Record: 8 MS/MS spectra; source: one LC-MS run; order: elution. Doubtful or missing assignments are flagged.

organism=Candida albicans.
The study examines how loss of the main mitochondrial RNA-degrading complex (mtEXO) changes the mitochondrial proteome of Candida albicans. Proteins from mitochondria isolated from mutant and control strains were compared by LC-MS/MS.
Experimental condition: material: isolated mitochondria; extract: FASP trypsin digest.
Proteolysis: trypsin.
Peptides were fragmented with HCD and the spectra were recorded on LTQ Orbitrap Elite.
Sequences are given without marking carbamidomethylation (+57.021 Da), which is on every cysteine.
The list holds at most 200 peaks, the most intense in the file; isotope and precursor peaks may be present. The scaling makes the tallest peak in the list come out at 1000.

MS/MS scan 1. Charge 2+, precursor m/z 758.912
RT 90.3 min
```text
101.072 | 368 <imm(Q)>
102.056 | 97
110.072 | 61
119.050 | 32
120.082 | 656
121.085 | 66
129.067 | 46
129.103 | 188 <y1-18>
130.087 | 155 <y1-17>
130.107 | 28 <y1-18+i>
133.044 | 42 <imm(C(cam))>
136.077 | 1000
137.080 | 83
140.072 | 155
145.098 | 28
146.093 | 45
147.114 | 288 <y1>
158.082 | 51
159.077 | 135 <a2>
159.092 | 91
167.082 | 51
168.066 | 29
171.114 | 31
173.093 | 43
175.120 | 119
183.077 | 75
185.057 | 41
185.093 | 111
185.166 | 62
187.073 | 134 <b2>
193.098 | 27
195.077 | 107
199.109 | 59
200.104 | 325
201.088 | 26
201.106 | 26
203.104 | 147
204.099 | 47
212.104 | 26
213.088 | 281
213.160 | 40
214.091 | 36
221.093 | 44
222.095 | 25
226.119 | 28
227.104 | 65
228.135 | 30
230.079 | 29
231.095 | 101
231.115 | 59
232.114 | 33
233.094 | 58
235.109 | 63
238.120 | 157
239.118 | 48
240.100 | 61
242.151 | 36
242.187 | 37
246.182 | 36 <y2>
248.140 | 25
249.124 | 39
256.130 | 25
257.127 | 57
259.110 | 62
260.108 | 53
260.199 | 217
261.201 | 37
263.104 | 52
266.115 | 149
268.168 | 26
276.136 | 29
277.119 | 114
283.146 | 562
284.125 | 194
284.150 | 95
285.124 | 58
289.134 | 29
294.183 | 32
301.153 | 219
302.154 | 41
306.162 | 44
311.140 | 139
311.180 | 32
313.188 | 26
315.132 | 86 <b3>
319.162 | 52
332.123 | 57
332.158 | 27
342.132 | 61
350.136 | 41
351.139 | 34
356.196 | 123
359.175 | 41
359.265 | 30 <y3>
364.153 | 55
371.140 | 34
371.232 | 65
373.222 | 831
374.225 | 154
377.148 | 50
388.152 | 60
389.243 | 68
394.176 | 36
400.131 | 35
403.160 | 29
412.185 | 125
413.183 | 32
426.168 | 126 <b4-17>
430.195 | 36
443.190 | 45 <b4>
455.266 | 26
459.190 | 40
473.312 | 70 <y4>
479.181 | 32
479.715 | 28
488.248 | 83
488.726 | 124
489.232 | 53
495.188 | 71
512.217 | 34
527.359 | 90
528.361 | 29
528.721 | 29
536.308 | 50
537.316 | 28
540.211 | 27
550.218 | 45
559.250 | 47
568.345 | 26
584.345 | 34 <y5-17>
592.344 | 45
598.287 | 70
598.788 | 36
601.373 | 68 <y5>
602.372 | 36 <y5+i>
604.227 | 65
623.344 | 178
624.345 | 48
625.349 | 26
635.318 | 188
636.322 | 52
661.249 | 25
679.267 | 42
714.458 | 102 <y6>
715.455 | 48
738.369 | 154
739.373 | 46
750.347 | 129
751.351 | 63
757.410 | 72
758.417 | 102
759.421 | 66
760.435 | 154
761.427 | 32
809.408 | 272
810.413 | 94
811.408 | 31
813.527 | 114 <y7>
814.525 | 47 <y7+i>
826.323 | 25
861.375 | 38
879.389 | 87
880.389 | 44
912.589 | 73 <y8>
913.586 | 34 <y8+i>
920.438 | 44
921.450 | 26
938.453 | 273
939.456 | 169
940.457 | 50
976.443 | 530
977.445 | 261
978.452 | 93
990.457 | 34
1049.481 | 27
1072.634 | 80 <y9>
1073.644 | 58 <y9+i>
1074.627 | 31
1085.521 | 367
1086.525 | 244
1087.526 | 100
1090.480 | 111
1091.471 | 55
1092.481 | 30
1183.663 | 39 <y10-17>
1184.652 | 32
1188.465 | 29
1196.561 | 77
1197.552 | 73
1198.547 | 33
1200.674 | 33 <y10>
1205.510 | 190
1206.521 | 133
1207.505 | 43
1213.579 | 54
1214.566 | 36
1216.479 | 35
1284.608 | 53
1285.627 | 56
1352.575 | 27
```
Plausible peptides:
- DAQQCVVIQNLVK with an M+2 precursor | 90%
Bond coverage: 11 of 12
Observed mass: 1515.809 Da (M+2 peak)
Residues whose order the peaks leave open: D1-A2

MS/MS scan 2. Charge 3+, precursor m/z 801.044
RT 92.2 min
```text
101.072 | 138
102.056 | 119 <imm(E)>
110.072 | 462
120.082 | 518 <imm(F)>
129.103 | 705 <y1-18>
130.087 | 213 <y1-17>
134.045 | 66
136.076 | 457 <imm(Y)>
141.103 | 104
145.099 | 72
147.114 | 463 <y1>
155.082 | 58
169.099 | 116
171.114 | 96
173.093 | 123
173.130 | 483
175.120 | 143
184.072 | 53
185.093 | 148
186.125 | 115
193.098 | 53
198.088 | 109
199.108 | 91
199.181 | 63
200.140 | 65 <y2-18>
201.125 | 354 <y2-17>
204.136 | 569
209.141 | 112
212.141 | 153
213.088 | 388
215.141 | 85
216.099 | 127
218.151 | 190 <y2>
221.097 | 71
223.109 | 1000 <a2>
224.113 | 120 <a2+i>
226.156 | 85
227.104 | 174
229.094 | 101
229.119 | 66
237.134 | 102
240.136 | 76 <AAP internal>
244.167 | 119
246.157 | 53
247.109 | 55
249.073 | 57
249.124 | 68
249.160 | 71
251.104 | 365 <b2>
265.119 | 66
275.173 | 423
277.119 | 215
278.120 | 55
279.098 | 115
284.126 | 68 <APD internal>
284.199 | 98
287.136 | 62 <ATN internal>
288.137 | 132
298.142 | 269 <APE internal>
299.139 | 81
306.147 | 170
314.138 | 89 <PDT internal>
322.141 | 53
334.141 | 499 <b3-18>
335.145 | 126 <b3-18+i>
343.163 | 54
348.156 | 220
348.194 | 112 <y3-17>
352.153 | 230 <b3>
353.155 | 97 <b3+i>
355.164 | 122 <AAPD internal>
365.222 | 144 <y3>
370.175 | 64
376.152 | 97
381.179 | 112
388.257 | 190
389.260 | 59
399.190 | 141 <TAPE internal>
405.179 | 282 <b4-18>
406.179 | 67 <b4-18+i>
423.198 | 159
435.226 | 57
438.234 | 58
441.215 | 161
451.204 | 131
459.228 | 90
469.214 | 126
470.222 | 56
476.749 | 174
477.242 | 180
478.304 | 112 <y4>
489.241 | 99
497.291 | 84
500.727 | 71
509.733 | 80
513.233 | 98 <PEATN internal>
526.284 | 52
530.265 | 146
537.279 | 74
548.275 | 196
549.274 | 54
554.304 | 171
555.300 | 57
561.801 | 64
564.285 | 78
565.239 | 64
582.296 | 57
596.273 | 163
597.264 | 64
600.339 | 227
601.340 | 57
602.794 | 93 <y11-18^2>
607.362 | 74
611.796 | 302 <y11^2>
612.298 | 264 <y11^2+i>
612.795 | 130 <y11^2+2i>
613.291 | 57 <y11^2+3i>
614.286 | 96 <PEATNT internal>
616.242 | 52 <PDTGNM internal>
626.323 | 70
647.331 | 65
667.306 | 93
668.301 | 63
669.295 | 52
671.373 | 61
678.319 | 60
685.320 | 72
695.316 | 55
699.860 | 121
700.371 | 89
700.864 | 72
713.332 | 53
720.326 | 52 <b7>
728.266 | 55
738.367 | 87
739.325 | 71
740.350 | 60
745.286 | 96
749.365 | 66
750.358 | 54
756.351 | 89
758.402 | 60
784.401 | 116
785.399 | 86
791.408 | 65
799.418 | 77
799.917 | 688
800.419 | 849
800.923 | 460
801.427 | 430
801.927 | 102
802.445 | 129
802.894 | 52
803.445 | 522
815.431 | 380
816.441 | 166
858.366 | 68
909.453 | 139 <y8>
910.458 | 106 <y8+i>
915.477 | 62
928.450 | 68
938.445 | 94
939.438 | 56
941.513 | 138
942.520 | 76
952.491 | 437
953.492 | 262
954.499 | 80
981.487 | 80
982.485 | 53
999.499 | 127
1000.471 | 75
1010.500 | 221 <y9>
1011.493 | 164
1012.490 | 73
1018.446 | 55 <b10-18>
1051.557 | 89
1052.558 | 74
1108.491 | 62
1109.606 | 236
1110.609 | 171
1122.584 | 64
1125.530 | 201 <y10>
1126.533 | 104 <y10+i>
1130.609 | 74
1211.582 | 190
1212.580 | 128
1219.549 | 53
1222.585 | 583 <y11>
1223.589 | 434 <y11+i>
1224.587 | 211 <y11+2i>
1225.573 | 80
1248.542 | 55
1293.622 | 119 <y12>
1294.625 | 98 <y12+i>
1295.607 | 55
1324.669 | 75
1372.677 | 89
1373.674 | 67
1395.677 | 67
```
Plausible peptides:
- SYTAPEATNTAAPDTGNMELFAK with an M+1 precursor | 95%
Bond coverage: 12 of 22
Observed mass: 2400.110 Da (M+1 peak)
Residues whose order the peaks leave open: S1-Y2, A4-A7, T8-A11, G16-E19

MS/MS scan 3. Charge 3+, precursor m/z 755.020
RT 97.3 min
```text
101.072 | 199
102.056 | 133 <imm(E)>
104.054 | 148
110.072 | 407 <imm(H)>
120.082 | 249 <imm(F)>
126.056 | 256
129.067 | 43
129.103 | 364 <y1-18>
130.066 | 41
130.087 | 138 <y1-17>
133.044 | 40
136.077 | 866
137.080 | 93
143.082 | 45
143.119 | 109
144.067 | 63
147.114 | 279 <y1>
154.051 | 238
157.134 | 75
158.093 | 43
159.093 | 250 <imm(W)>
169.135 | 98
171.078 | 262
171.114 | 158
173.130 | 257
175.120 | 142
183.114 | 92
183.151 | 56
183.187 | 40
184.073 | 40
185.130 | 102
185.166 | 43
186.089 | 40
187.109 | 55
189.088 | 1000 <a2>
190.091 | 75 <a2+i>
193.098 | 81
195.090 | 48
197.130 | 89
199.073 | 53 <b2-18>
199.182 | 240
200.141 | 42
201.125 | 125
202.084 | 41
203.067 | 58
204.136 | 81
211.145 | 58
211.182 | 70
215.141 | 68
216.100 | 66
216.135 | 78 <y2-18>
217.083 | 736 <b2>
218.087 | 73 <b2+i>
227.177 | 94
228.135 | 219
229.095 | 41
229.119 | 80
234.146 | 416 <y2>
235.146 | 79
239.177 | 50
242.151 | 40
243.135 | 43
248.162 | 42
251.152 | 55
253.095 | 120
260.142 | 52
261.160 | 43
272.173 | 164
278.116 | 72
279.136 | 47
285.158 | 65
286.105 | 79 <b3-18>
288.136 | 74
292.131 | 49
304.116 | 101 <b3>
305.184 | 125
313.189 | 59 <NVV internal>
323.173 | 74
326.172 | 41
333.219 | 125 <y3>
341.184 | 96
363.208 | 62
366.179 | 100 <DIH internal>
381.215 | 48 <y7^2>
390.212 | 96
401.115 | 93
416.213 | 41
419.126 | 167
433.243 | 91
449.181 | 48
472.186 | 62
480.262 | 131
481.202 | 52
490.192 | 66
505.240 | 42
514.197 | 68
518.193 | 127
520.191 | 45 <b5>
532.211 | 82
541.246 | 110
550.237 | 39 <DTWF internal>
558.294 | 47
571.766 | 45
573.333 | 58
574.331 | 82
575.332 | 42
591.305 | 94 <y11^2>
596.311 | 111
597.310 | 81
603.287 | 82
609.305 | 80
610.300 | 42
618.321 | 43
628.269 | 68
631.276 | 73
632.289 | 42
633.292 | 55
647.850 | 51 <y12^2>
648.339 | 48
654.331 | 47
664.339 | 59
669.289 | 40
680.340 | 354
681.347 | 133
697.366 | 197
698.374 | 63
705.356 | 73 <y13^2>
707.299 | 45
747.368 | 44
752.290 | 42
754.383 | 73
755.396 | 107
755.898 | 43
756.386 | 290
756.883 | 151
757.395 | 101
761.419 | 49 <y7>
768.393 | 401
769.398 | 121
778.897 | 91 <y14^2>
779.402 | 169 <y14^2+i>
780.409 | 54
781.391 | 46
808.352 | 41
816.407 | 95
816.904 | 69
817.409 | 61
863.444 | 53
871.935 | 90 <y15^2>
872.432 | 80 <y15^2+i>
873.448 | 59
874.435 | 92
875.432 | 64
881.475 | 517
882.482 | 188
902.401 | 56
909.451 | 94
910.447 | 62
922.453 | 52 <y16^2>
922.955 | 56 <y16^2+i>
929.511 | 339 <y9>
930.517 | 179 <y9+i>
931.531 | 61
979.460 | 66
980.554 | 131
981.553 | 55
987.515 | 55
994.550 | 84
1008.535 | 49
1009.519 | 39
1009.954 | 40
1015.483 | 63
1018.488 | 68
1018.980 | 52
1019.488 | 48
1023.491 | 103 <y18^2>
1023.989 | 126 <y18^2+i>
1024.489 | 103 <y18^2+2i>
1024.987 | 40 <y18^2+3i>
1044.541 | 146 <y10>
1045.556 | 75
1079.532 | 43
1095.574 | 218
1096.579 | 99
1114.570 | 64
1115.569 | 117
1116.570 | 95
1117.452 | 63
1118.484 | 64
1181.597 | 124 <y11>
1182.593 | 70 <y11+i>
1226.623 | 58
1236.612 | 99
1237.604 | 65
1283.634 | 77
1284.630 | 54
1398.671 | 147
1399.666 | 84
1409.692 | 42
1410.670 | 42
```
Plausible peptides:
- SESDTWFDIHDPATNNVVSK with an M+1 precursor | 99%
Bond coverage: 14 of 19
Observed mass: 2262.038 Da (M+1 peak)
Residues whose order the peaks leave open: S1-E2, P12-A13, T14-V17

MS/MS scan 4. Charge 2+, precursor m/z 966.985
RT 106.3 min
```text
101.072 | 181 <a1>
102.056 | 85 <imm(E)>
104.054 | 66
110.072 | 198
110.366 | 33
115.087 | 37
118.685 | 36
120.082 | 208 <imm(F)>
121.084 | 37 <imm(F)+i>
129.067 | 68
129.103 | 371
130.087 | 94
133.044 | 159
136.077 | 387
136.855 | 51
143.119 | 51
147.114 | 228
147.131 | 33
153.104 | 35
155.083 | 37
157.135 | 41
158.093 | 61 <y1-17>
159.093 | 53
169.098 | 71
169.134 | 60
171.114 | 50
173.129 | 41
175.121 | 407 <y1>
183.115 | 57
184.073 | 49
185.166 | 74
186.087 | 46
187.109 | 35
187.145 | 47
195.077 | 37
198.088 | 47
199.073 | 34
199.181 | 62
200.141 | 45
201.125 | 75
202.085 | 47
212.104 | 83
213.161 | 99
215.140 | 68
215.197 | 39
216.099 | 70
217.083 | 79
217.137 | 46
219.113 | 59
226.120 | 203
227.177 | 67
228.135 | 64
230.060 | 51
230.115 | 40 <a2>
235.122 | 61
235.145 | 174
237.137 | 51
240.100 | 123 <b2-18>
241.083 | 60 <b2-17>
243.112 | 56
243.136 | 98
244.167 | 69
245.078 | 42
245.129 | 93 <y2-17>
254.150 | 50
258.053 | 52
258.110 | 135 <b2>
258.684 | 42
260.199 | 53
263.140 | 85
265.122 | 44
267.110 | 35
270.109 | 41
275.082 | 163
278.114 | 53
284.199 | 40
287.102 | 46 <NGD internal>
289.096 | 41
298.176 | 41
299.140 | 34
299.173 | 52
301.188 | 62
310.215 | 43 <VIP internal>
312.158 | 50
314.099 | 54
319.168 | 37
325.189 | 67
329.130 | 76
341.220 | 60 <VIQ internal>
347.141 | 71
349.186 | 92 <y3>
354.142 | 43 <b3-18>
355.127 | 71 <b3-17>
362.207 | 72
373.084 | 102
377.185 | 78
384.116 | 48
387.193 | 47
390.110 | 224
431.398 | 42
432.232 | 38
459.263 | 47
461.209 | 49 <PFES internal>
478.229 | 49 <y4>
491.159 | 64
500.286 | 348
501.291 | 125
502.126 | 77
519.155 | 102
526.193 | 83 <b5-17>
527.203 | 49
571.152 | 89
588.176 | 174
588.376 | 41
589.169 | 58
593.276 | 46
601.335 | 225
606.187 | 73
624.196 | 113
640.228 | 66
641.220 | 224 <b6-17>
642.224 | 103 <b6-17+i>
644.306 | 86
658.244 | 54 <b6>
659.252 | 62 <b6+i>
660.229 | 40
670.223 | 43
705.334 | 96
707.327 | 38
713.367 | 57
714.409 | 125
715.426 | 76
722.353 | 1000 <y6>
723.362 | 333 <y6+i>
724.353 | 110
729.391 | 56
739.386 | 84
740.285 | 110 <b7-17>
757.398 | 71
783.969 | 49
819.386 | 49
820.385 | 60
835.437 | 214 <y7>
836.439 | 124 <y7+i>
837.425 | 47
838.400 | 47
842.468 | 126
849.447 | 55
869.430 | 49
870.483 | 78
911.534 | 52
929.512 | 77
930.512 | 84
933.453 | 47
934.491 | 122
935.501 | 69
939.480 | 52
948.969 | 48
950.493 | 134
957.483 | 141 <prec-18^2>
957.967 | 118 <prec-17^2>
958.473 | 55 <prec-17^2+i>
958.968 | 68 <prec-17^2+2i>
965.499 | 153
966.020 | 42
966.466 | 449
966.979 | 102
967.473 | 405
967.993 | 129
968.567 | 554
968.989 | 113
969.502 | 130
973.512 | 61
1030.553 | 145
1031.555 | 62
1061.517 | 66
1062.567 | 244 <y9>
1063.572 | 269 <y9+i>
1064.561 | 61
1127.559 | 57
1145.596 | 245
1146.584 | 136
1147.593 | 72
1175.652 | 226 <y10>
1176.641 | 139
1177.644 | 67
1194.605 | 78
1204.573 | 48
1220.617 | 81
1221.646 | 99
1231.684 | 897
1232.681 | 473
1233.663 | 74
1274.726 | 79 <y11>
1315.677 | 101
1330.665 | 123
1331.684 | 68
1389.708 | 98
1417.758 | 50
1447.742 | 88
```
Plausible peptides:
- QENNGDVIQVIPFESSR with an M+1 precursor | 98%
Bond coverage: 9 of 16
Observed mass: 1931.955 Da (M+1 peak)
Residues whose order the peaks leave open: Q1-E2, N3-D6, Q9-V10, P12-F13

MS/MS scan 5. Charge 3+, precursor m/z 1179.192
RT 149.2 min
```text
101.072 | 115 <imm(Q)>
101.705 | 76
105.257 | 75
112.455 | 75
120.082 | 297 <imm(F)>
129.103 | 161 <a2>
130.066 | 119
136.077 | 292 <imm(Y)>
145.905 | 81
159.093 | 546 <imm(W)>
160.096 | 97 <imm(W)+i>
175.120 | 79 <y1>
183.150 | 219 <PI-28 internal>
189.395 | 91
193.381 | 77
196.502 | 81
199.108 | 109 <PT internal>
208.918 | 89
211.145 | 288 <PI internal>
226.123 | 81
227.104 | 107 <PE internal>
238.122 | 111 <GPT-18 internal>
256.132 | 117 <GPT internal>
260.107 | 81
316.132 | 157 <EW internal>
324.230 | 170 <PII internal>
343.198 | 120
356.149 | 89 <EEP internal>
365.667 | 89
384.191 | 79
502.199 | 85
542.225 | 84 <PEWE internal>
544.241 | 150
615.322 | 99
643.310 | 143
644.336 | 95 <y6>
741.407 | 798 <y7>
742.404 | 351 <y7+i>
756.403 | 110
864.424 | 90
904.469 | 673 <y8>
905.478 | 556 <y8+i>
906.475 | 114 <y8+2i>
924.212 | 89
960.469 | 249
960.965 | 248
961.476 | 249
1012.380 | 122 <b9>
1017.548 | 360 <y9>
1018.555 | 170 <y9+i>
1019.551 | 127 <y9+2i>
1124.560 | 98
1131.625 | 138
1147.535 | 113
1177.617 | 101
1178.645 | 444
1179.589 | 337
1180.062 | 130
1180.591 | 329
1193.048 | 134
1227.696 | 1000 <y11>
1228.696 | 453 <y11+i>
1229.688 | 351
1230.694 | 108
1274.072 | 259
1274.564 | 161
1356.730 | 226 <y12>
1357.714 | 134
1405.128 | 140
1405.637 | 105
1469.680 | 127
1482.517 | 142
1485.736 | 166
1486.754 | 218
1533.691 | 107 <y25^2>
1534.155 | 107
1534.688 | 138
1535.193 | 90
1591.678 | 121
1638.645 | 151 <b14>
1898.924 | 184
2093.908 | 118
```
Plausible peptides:
- VGPTDEEFDYSFNDPEWEEPIIYPNQGLGR with a sodium ion in place of a proton (+21.982 Da); the site is not settled | 40%
- other | 60%
Observed mass: 3534.554 Da

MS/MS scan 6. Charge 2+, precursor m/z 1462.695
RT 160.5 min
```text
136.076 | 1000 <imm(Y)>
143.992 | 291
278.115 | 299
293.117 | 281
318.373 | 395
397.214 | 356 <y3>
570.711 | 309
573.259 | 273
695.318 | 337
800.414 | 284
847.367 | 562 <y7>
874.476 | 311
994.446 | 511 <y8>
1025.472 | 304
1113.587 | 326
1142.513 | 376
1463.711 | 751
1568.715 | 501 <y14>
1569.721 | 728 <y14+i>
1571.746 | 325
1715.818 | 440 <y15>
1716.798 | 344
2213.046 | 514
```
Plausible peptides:
- GLYGGYTPAALGSFPSTAAFFGTYEYSK with an M+1 precursor | 60%
- other | 40%
Observed mass: 2923.375 Da (M+1 peak)

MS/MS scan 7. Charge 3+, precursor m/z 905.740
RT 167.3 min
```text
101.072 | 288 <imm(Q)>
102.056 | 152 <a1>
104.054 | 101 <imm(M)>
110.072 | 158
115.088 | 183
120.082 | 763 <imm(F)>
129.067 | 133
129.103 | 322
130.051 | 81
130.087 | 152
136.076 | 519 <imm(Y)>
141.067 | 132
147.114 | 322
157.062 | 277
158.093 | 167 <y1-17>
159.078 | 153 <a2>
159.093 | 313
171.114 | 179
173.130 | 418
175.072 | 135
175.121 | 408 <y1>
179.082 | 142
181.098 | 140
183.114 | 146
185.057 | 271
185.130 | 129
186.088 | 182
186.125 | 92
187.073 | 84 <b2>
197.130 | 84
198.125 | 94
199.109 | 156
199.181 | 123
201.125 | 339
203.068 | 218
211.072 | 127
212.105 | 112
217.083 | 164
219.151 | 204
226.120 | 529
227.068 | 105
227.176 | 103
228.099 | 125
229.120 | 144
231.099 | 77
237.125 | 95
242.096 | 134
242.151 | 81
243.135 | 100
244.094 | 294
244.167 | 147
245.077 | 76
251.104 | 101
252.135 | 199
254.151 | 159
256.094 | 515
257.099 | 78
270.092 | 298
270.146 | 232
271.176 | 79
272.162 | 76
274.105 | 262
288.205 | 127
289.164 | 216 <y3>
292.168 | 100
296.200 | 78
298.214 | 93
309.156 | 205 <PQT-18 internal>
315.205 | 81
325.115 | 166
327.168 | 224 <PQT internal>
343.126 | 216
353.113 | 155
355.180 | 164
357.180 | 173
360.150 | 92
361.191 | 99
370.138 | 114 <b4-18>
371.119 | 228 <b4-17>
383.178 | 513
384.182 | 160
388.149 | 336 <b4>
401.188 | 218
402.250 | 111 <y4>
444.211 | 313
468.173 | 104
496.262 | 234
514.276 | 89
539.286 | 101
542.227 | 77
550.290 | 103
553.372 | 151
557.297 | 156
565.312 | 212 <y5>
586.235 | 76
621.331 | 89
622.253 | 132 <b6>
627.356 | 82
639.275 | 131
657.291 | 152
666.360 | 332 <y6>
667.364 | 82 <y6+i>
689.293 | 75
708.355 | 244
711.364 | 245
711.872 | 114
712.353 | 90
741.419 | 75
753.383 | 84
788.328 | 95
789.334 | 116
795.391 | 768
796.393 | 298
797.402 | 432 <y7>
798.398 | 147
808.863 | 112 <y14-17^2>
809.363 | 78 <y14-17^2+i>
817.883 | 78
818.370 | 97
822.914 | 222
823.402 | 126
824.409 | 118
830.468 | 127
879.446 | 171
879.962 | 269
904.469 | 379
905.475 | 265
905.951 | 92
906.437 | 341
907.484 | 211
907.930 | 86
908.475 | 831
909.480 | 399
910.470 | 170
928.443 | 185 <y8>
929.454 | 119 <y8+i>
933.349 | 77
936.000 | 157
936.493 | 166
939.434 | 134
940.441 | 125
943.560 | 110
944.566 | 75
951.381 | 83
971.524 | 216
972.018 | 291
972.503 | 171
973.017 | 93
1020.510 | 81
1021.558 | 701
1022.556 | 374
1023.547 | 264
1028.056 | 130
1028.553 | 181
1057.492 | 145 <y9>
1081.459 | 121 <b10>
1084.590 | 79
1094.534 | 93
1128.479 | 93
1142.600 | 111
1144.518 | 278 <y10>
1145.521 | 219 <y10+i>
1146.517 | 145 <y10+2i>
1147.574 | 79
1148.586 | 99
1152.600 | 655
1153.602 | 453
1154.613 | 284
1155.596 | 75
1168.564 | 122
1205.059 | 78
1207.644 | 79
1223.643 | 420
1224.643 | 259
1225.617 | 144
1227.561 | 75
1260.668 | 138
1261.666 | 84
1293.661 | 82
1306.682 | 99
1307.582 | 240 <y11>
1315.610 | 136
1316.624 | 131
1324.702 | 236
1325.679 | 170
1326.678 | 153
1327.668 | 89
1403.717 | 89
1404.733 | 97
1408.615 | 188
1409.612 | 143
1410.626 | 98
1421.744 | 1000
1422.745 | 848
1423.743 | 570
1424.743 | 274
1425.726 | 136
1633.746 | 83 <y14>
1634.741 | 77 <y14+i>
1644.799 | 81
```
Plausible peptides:
- EGNSSFCSVIPQTYSEMMTYIGGR with an M+1 precursor | 98%
Bond coverage: 14 of 23
Observed mass: 2714.198 Da (M+1 peak)
Residues whose order the peaks leave open: E1-G2, N3-S4, S5-F6, C7-I10, P11-T13

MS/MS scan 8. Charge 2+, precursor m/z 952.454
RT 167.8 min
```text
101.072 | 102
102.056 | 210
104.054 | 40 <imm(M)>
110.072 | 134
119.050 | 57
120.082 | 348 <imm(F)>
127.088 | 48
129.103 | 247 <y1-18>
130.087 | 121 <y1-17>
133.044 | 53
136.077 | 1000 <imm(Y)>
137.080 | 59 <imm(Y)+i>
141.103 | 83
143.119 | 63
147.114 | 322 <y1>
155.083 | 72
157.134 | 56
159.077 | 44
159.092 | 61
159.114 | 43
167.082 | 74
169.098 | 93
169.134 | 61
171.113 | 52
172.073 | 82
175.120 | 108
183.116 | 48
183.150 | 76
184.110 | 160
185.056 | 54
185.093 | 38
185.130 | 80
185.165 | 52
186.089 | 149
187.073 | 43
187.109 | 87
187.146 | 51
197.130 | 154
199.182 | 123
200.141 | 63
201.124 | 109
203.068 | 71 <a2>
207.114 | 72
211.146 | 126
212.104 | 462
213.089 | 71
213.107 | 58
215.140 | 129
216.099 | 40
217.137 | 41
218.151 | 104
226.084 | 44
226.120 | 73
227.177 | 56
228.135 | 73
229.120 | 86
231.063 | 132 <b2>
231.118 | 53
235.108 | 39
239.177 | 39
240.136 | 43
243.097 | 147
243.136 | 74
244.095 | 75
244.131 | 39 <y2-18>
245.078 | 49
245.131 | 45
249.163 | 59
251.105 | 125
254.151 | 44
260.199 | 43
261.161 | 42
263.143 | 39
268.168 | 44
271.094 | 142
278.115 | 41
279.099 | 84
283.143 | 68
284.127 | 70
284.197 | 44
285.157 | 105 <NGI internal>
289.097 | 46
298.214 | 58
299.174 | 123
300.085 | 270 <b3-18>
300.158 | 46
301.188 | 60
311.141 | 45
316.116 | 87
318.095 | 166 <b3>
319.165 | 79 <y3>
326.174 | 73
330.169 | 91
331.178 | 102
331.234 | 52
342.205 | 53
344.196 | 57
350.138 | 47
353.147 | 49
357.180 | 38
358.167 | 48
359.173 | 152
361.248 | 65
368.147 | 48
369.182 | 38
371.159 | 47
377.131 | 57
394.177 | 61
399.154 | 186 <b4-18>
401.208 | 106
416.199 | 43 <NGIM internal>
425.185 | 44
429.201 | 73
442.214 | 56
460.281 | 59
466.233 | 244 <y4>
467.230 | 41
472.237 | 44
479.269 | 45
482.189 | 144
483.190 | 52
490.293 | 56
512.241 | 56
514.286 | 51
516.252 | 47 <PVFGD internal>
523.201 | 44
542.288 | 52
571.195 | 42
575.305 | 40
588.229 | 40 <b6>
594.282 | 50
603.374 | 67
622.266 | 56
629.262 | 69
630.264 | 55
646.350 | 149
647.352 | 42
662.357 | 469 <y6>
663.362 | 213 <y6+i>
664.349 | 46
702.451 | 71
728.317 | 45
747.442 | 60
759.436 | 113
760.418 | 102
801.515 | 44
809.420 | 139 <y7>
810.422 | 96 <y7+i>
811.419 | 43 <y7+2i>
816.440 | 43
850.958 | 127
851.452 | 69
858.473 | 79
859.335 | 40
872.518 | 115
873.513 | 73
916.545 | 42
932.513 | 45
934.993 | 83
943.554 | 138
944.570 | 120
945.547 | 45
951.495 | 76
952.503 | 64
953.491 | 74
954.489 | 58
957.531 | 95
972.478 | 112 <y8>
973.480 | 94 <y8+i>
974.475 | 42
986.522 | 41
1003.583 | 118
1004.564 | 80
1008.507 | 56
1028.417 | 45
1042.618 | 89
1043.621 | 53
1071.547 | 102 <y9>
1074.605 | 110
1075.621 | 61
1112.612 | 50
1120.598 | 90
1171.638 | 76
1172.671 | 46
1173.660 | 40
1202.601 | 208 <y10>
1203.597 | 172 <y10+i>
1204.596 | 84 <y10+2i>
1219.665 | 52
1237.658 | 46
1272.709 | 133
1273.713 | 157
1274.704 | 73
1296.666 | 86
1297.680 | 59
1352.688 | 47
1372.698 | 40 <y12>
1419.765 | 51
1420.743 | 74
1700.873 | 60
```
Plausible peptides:
- DDSVNGIMVYFPVFGDK with an M+1 precursor | 55%
- DDSVN[Deamidated]GIMVYFPVFGDK | 45%
Observed mass: 1902.893 Da (M+1 peak)